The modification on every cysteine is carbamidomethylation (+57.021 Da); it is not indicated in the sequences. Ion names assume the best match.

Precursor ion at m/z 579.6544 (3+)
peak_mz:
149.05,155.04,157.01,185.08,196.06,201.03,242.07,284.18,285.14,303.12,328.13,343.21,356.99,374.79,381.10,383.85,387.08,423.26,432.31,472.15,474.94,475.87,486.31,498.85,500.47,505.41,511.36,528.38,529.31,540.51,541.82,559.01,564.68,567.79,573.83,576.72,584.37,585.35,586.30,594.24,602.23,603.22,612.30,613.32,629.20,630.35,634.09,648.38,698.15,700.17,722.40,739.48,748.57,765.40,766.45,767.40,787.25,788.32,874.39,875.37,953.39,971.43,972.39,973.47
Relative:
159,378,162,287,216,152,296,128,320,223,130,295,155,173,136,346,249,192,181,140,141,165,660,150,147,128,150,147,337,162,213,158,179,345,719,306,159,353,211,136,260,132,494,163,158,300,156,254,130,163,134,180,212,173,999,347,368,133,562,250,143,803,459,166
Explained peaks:
155.04,y1
242.07,y2
285.14,b2-H2O
303.12,b2
343.21,y3
383.85,b6++
432.31,b7++
472.15,y4
475.87,b8++
486.31,y9++
529.31,b4
567.79,b10-H2O++
573.83,precursor-H2O+++
576.72,b10++
585.35,y5
612.30,b5-H2O
630.35,b5
698.15,b12++
739.48,b13-H2O++
748.57,b13++
766.45,b6
767.40,b6 iso1
787.25,y7
788.32,y7 iso1
874.39,y8
875.37,y8 iso1
971.43,y9
972.39,y9 iso1
Match: K[+8.0142]R[+10.0083]PETK[+8.0142]PSSDLETSK[+8.0142]
P(correct): 0.99
Other possibilities: none in contention
PTMs: a heavy SILAC label on K1, a heavy SILAC label on R2, a heavy SILAC label on K6 and a heavy SILAC label on K15
Theoretical neutral mass: 1735.9406 Da
From protein: Protein FAM114A2 (FAM114A2, Q9NRY5)
Residues: 51-65

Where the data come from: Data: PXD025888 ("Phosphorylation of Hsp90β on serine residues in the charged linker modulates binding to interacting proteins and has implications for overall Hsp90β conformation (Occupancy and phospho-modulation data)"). The analysed material came from Homo sapiens. The mass spectrometer used for acquisition was Orbitrap Fusion. Fragment m/z values are accurate only to about 0.5.